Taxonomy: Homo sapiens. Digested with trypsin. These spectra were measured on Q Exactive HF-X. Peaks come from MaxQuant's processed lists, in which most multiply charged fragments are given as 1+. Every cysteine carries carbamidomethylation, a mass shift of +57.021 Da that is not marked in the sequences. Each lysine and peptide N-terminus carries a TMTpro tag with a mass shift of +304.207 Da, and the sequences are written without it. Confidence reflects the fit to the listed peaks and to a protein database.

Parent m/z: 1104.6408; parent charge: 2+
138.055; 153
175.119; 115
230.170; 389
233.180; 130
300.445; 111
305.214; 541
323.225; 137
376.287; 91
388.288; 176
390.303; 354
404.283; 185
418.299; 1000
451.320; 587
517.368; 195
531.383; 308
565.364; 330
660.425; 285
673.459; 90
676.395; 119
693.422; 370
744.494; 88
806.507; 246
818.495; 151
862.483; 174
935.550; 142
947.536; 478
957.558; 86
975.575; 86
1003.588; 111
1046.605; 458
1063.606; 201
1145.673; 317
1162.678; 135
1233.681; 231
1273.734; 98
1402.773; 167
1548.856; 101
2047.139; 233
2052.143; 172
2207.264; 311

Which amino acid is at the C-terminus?
K (lysine).

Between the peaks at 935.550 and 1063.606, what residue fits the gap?
Observed 128.056, residue mass 128.059, matched to glutamine (Q).

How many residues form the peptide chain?
The peptide is 14 residues long.

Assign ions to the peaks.
451.320: y1
565.364: y2
693.422: y3
806.507: y4
935.550: y5
1063.606: y6
1162.678: y7
1548.856: y11
418.299: b1
531.383: b2
660.425: b3
818.495: b5
947.536: b6
1046.605: b7
1145.673: b8
1273.734: b9
1402.773: b10
676.395: y3-NH3
390.303: a1
305.214: intact tag

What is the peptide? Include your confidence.
IIEGTEVVQEIQNK
Estimated confidence: confident
Alternative assignments: none

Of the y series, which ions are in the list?
y1, y2, y3, y4, y5, y6, y7 and y11.

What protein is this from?
Phosphoinositide 3-kinase regulatory subunit 4 (PIK3R4, Q99570), residues 1294 to 1307.